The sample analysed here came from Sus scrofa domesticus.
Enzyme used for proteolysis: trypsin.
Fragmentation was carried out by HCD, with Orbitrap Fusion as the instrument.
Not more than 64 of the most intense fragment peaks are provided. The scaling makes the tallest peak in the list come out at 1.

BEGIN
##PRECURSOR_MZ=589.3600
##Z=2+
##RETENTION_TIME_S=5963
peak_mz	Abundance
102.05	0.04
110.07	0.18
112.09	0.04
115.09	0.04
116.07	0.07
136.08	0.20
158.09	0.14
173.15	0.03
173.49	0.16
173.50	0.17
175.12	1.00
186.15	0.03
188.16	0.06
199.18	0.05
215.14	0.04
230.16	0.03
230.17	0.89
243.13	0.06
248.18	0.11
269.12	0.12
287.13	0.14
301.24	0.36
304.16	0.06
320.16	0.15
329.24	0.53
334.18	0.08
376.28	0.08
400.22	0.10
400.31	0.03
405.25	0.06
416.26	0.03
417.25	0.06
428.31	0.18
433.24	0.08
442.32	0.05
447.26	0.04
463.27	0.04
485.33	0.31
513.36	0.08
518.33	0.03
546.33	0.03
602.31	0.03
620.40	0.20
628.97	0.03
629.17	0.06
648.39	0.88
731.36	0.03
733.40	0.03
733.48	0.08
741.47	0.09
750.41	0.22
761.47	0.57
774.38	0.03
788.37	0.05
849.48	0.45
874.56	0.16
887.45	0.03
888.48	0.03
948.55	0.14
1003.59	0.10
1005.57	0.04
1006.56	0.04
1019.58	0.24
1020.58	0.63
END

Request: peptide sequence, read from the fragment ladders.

From precursor m/z 589.3600 and charge 2+, the neutral mass comes to 1176.705 Da.

y ladder, starting at 19.018 for water plus a proton, read from the C-terminus:
y1 175.12: +156.10 = R
y2 304.16: +129.04 = E
y3 417.25: +113.09 = L/I
y 750.41: +333.16 = a gap, perhaps F + W
y 849.48: +99.07 = V
From the final y ion to the full peptide (MH+): 328.23 = V with the terminal +229.16

Reading from the N-terminal end, the b series starts at a proton (1.007):
b1 329.24: +328.23 = V with the terminal +229.16
b2 428.31: +99.07 = V
b3 485.33: +57.02 = G
b4 648.39: +163.06 = Y
b5 761.47: +113.08 = L/I
b6 874.56: +113.09 = L/I
From the final b ion to the whole peptide (MH+ minus water): 285.14 = a gap, perhaps E + R, or V + W

So the match is [+229.1629]-VVGYIIER, and its mass works out to 1176.707 Da. The steps do not tell L from I, so the letters chosen there are not shown by the ladders.

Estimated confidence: 0.99
Fragment ions:
- y(1), 175.12
- y(2), 304.16
- y(3), 417.25
- y(6), 750.41
- y(7), 849.48
- b(1), 329.24
- b(2), 428.31
- b(3), 485.33
- b(4), 648.39
- b(5), 761.47
- b(6), 874.56
- y(1)-17, 158.09
- y(2)-17, 287.13
- y(3)-17, 400.22
- a(1), 301.24
- a(2), 400.31
- a(4), 620.40
- a(5), 733.48
- internal IE-28, 215.14
- internal IE, 243.13
- internal VGY, 320.16
- internal GYI, 334.18
- internal VGYI, 433.24
- internal GYII, 447.26
- Imm-E, 102.05
- Imm-R-17, 112.09
- Imm-Y, 136.08
- whole tag, 230.17